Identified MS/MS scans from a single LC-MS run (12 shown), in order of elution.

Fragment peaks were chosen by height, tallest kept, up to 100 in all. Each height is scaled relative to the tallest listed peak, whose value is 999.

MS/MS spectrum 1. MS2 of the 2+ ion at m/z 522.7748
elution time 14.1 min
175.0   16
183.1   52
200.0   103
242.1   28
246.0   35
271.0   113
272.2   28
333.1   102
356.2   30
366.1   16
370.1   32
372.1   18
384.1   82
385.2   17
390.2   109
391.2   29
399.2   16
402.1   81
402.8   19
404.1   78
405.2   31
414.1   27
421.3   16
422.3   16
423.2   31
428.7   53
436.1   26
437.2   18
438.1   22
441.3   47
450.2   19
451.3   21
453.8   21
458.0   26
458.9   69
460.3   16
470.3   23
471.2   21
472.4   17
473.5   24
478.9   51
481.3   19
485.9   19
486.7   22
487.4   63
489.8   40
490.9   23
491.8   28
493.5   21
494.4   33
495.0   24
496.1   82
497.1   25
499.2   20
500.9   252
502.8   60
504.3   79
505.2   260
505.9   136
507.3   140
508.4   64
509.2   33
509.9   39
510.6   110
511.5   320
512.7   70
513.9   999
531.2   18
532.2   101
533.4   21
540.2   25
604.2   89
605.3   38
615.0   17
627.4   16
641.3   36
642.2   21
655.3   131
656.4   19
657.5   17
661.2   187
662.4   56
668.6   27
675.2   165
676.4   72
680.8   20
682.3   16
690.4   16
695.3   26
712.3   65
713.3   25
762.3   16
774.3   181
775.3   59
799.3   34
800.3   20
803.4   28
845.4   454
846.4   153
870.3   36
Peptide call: AQALEQASAR, confident, 99%
Intensity explained: 46%; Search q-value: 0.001; Order not shown by the fragments: A1-Q2
Matched peaks: 246.0 y2, 333.1 y3, 404.1 y4, 532.2 y5, 661.2 y6, 774.3 y7, 845.4 y8, 200.0 b2, 271.0 b3, 384.1 b4, 641.3 b6, 712.3 b7, 799.3 b8, 870.3 b9, 496.1 b5-NH3, 695.3 b7-NH3, 356.2 a4, 513.9 prec-H2O++, 385.2 b4 isotope, 497.1 b5-NH3 isotope, 533.4 y5 isotope, 662.4 y6 isotope, 713.3 b7 isotope, 775.3 y7 isotope, 800.3 b8 isotope, 846.4 y8 isotope

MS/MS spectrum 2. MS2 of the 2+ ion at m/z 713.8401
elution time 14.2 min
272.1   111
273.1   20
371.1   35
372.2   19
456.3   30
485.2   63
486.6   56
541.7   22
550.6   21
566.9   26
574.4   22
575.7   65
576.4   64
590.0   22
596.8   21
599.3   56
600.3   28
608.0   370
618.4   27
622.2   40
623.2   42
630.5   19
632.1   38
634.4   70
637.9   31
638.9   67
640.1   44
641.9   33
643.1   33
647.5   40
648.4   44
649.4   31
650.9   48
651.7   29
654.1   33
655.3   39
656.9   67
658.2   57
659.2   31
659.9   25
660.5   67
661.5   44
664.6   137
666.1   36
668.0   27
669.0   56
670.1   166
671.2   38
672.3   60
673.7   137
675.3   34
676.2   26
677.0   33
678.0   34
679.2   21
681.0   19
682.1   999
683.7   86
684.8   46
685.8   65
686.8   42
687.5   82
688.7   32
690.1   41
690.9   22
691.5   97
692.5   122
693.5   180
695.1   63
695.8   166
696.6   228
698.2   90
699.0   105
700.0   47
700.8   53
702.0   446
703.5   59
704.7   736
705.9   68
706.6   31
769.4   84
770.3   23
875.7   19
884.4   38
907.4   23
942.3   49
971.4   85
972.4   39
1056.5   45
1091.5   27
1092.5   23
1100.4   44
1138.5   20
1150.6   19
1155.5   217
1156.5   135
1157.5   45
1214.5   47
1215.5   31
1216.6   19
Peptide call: VINESDM(ox)HNVPR, confident, 99%
Intensity explained: 32%; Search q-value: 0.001; Order not shown by the fragments: P11-R12
Matched peaks: 272.1 y2, 371.1 y3, 485.2 y4, 622.2 y5, 769.4 y6, 884.4 y7, 971.4 y8, 1100.4 y9, 1214.5 y10, 608.0 y10++, 664.6 y11++, 456.3 b4, 658.2 b6, 942.3 b8, 1056.5 b9, 1155.5 b10, 1138.5 b10-NH3, 704.7 prec-H2O++, 659.2 b6 isotope, 770.3 y6 isotope, 972.4 y8 isotope, 1156.5 b10 isotope, 1215.5 y10 isotope

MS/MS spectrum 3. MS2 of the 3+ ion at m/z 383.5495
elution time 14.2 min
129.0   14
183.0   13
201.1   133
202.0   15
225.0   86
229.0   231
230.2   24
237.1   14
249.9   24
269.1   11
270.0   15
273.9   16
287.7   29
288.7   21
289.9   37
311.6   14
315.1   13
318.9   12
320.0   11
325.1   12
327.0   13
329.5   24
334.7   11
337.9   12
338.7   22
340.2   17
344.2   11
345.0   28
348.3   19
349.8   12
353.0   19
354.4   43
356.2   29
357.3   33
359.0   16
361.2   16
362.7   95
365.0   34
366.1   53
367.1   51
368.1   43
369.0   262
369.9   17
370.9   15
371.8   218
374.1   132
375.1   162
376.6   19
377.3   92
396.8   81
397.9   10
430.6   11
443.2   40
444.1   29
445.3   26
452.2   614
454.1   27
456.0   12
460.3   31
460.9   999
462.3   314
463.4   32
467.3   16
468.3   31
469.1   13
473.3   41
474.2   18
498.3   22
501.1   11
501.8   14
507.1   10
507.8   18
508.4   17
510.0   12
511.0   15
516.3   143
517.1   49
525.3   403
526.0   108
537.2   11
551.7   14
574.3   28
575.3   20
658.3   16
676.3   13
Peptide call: VEQSMTVVKK, confident, 99%
Intensity explained: 41%; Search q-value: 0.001; Order not shown by the fragments: S4-M5, V8-K10
Matched peaks: 374.1 y3, 473.3 y4, 574.3 y5, 287.7 y5++, 396.8 y7++, 460.9 y8++, 525.3 y9++, 229.0 b2, 338.7 b6++, 356.2 y3-H2O, 516.3 y9-H2O++, 201.1 a2, 474.2 y4 isotope

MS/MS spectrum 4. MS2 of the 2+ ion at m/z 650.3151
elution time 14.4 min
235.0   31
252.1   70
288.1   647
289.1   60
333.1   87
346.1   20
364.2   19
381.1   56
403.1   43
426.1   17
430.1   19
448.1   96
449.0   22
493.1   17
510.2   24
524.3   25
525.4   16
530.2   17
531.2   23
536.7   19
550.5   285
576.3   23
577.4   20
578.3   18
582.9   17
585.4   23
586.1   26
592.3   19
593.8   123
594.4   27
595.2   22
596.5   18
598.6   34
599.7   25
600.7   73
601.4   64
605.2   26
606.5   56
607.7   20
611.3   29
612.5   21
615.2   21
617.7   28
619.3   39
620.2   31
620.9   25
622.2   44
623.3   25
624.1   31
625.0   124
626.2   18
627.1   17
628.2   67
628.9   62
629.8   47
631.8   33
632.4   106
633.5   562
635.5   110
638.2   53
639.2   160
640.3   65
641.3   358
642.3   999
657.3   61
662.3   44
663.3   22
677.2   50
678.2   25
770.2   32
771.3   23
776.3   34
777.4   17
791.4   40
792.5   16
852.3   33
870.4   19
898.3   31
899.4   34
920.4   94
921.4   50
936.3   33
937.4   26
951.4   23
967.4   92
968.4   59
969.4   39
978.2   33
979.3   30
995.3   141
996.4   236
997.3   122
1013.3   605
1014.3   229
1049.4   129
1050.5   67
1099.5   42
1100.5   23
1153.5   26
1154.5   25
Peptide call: VTYC(cam)VTKDGEK, probable, 90%
Intensity explained: 20%; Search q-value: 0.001; Order not shown by the fragments: V1-T2, G9-E10
Matched peaks: 333.1 y3, 448.1 y4, 576.3 y5, 677.2 y6, 776.3 y7, 936.3 y8, 1099.5 y9, 550.5 y9++, 524.3 b4, 852.3 b7, 967.4 b8, 1153.5 b10, 605.2 b5-H2O, 996.4 a9, 641.3 prec-H2O++, 449.0 y4 isotope, 678.2 y6 isotope, 777.4 y7 isotope, 968.4 b8 isotope, 1100.5 y9 isotope

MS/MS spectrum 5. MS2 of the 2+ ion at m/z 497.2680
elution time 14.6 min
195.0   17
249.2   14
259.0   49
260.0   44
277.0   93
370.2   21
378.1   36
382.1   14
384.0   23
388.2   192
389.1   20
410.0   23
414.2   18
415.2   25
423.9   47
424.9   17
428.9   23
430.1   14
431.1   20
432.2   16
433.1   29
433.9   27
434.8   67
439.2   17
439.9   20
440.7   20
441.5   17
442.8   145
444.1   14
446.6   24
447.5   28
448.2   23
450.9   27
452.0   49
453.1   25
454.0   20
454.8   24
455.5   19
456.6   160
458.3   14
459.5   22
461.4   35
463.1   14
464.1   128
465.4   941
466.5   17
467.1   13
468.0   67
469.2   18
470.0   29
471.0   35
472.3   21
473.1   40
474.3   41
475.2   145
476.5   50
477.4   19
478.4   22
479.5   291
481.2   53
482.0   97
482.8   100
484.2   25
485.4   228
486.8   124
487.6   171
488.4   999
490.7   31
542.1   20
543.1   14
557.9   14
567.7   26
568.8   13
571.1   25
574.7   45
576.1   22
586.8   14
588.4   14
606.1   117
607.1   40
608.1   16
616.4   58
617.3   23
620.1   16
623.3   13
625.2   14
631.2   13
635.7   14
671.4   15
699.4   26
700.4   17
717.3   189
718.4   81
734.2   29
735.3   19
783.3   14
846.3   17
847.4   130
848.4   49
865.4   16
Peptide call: M(ox)ETIDKIK, probable, 95%
Intensity explained: 34%; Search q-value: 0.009; Order not shown by the fragments: M1-E2, I4-D5
Matched peaks: 388.2 y3, 616.4 y5, 717.3 y6, 277.0 b2, 378.1 b3, 606.1 b5, 734.2 b6, 847.4 b7, 699.4 y6-H2O, 259.0 b2-H2O, 473.1 b4-H2O, 488.4 prec-H2O++, 389.1 y3 isotope, 607.1 b5 isotope, 617.3 y5 isotope, 718.4 y6 isotope, 848.4 b7 isotope

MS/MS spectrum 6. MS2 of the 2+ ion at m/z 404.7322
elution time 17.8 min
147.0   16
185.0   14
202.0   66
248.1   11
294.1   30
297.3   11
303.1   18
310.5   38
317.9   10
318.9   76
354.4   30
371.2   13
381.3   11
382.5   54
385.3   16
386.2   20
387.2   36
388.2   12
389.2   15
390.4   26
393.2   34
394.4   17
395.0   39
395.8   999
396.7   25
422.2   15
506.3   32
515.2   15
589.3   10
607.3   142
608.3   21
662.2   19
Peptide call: SNTIVFK, probable, 95%
Intensity explained: 70%; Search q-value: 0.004; Order not shown by the fragments: S1-N2, F6-K7
Matched peaks: 294.1 y2, 393.2 y3, 506.3 y4, 607.3 y5, 202.0 b2, 395.8 prec-H2O++, 608.3 y5 isotope

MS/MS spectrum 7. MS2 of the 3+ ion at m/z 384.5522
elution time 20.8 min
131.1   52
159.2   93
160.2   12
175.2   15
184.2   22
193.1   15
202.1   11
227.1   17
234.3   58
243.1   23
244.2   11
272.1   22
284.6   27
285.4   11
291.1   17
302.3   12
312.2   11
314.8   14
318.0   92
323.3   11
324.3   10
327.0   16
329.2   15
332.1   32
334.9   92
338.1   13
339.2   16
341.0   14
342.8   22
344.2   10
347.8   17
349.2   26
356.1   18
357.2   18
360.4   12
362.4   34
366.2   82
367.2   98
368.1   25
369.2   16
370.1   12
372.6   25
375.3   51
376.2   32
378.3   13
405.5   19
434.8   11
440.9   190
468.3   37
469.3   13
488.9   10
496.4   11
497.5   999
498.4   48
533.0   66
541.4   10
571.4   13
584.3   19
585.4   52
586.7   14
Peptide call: SALADLLSHPK, confident, 99%
Intensity explained: 54%; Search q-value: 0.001; Order not shown by the fragments: A4-L7, S8-K11
Matched peaks: 468.3 y4, 440.9 y8++, 497.5 y9++, 533.0 y10++, 159.2 b2, 272.1 b3, 342.8 b7++, 131.1 a2, 469.3 y4 isotope

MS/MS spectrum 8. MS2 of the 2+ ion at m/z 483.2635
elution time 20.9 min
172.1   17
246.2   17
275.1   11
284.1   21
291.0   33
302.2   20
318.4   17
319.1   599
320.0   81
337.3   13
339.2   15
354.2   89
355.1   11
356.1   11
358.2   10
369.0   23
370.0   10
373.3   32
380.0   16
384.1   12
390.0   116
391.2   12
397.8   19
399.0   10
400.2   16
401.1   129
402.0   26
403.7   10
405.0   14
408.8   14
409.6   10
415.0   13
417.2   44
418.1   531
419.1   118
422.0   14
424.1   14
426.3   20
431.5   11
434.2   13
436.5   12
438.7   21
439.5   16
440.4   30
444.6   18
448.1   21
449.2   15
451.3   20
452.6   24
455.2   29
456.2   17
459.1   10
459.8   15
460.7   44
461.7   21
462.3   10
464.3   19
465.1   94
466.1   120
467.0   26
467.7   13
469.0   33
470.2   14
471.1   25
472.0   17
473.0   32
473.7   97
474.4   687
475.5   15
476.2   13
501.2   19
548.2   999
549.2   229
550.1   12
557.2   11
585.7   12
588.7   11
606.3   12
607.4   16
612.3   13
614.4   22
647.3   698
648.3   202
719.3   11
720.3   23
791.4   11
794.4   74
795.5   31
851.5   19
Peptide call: NGFVPYIR, confident, 99%
Intensity explained: 71%; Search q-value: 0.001; Order not shown by the fragments: N1-G2, Y6-R8
Matched peaks: 451.3 y3, 548.2 y4, 647.3 y5, 794.4 y6, 319.1 b3, 418.1 b4, 401.1 b4-NH3, 291.0 a3, 474.4 prec-H2O++, 402.0 b4-NH3 isotope, 419.1 b4 isotope, 549.2 y4 isotope, 648.3 y5 isotope, 795.5 y6 isotope

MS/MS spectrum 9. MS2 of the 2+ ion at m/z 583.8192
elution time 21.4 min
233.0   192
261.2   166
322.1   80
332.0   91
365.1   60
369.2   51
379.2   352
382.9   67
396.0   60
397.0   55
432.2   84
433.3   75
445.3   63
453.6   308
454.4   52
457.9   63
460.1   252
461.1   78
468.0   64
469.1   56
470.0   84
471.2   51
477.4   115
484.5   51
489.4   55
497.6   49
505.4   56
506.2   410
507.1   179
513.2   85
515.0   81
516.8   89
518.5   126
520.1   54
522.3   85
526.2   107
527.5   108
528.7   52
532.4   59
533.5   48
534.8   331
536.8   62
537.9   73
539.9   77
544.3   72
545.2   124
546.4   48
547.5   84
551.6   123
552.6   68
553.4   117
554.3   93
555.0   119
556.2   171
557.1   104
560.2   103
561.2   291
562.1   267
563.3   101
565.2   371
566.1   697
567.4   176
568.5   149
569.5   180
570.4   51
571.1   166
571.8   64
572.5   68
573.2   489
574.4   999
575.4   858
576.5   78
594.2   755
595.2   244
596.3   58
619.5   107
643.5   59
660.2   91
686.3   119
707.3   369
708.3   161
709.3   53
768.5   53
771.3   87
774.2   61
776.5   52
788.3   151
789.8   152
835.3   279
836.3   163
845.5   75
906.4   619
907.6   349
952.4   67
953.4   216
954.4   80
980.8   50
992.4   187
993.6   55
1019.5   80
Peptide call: LFAQISQGFR, confident, 99%
Intensity explained: 43%; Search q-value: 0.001; Order not shown by the fragments: L1-F2
Matched peaks: 322.1 y2, 379.2 y3, 594.2 y5, 707.3 y6, 835.3 y7, 906.4 y8, 453.6 y8++, 332.0 b3, 460.1 b4, 573.2 b5, 660.2 b6, 788.3 b7, 845.5 b8, 992.4 b9, 556.2 b5-NH3, 771.3 b7-NH3, 233.0 a2, 432.2 a4, 545.2 a5, 574.4 prec-H2O++, 461.1 b4 isotope, 595.2 y5 isotope, 708.3 y6 isotope, 836.3 y7 isotope, 907.6 y8 isotope

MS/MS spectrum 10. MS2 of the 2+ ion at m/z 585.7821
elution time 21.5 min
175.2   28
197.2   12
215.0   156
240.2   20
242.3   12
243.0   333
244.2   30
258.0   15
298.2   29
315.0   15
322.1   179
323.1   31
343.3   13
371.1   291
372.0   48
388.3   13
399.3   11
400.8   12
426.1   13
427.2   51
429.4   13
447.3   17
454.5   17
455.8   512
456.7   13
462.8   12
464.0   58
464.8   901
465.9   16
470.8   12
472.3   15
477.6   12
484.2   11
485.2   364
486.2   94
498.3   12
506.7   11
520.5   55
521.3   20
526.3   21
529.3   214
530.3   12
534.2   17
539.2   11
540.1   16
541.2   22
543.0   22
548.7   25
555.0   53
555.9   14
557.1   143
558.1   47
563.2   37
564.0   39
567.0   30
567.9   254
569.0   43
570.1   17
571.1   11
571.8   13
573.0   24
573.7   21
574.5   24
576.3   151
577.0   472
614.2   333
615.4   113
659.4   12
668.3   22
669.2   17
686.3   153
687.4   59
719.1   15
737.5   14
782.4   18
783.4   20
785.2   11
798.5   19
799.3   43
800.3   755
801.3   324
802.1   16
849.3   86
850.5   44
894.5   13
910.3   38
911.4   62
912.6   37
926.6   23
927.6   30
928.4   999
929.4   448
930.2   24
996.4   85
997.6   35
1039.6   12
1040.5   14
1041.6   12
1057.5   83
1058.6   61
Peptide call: IEQWEYFR, confident, 99%
Intensity explained: 81%; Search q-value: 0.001; Order not shown by the fragments: none
Matched peaks: 175.2 y1, 322.1 y2, 485.2 y3, 614.2 y4, 800.3 y5, 928.4 y6, 464.8 y6++, 1057.5 y7, 243.0 b2, 371.1 b3, 557.1 b4, 686.3 b5, 849.3 b6, 996.4 b7, 910.3 y6-H2O, 911.4 y6-NH3, 455.8 y6-H2O++, 668.3 b5-H2O, 215.0 a2, 529.3 y7++ or a4, 577.0 prec-H2O++, 372.0 b3 isotope, 486.2 y3 isotope, 558.1 b4 isotope, 615.4 y4 isotope, 687.4 b5 isotope, 801.3 y5 isotope, 850.5 b6 isotope, 912.6 y6-NH3 isotope, 929.4 y6 isotope, 997.6 b7 isotope, 1058.6 y7 isotope

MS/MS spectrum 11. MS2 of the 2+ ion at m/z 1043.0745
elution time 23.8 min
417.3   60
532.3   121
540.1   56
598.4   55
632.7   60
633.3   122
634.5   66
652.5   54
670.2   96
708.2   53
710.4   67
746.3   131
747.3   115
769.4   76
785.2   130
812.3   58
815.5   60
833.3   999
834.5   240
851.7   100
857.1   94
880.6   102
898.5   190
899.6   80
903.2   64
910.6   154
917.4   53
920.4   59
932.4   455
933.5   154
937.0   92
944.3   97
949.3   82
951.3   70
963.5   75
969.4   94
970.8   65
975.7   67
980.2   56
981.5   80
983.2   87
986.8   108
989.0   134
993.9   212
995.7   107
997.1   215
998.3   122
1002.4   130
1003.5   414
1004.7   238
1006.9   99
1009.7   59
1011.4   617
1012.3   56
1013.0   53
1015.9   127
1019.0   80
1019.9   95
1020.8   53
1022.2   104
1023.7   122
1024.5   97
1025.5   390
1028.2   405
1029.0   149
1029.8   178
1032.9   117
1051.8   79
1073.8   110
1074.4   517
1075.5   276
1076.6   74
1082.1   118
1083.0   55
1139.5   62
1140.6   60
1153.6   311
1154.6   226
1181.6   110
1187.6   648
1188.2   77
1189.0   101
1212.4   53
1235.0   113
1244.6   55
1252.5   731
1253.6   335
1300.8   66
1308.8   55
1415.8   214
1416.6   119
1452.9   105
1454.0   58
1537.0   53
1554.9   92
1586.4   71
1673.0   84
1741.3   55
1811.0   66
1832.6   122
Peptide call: VLAESGLDIIAAVSLTDAAQK, confident, 99%
Intensity explained: 53%; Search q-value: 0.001; Order not shown by the fragments: V1-L2, A3-E4, S5-L7, Q20-K21
Matched peaks: 417.3 y4, 532.3 y5, 633.3 y6, 746.3 y7, 833.3 y8, 932.4 y9, 1003.5 y10, 1074.4 y11, 1187.6 y12, 1300.8 y13, 1415.8 y14, 1673.0 y17, 937.0 y19++, 670.2 b7, 785.2 b8, 898.5 b9, 1011.4 b10, 1153.6 b12, 1252.5 b13, 1452.9 b15, 1811.0 b19, 652.5 b7-H2O, 634.5 y6 isotope, 834.5 y8 isotope, 899.6 b9 isotope, 933.5 y9 isotope, 1012.3 b10 isotope, 1075.5 y11 isotope, 1154.6 b12 isotope, 1253.6 b13 isotope, 1416.6 y14 isotope, 1454.0 b15 isotope

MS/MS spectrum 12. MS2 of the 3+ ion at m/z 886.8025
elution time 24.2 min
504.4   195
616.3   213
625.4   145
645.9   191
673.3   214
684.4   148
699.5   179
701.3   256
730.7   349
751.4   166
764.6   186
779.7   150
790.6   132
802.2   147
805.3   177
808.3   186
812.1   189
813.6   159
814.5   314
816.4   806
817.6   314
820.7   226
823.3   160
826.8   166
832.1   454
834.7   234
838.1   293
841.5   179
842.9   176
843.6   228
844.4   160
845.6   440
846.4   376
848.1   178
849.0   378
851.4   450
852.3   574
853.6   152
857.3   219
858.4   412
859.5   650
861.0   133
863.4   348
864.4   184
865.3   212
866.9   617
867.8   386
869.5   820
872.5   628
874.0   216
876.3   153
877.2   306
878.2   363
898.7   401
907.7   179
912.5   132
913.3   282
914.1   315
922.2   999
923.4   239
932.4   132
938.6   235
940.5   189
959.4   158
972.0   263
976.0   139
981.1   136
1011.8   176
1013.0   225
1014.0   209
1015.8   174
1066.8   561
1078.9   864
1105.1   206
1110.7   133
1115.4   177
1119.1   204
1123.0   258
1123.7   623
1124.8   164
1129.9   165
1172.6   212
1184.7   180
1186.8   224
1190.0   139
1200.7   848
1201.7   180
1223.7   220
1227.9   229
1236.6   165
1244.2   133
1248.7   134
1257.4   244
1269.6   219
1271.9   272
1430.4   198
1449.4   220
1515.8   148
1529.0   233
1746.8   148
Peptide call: DVTVANVDVSTVAGSQEAVSILDGALK, probable, 90%
Intensity explained: 23%; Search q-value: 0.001; Order not shown by the fragments: D1-V4, A5-V7, V9-T11, A13-A18, S20-I21, D23-K27
Matched peaks: 616.3 y6, 816.4 y8, 779.7 y16++, 923.4 y19++, 1123.0 y23++, 699.5 b7, 814.5 b8, 1200.7 b12, 872.5 b18++, 922.2 b19++, 1078.9 b22++, 1172.6 y24++ or a12, 817.6 y8 isotope, 1201.7 b12 isotope

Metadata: Sample from Vibrio cholerae. The study asks how the rhomboid-like protease rhombosortase (RssP) affects the release of GlyGly-CTERM proteins such as the serine protease VesB by Vibrio cholerae. Culture supernatants of wild type and an rssP::kan insertion mutant grown in LB were pooled from three experiments, separated by SDS-PAGE into ten gel segments and compared by spectral counting. Pooled culture supernatants (20 µg protein) run on 10% Bis-Tris gel, cut into ten segments, reduced, alkylated, trypsin-digested; nanoLC-MS/MS on NanoAcquity with LTQ Orbitrap Velos, data-dependent top-15 acquisition. The sample: strain: N16961 (El Tor O1); material: culture supernatant; genotype: wild type; medium: LB broth; fraction: gel segment 10. For digestion, trypsin was used. For these measurements the instrument was LTQ Orbitrap Velos. Expect fragment mass errors of up to 0.5 m/z.